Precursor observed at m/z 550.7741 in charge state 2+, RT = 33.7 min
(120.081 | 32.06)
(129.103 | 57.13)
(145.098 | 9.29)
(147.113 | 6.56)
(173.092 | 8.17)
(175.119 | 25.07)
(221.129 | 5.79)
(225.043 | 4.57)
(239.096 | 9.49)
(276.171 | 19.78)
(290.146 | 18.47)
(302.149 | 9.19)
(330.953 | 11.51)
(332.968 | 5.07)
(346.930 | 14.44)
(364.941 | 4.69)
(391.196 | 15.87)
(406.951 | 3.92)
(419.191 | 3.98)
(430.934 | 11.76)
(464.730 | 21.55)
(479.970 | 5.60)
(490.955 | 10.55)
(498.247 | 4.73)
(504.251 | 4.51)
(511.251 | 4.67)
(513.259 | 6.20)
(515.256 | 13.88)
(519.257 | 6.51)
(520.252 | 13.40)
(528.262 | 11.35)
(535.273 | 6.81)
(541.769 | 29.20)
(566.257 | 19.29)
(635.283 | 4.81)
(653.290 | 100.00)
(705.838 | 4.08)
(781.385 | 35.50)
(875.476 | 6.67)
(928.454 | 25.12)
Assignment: ATFKSFEDR
Posterior probability: 99%
Modified residues: none | Monoisotopic mass: 1099.5298 Da | Mass error: +3.5 ppm | Observed mass: 1099.534 Da | Residues whose order the peaks leave open: none
Peak labels: 120.081: immonium F | 145.098: a2 | 173.092: b2 | 175.119: y1 | 276.171: int(FK) | 290.146: y2 | 302.149: b3-H2O | 391.196: y6^2 | 419.191: y3 | 464.730: y7^2 | 515.256: y8^2 | 541.769: p-H2O^2 | 566.257: y4 | 635.283: y5-H2O | 653.290: y5 | 781.385: y6 | 928.454: y7

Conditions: The analysed material came from Homo sapiens. Fragmentation was carried out by HCD.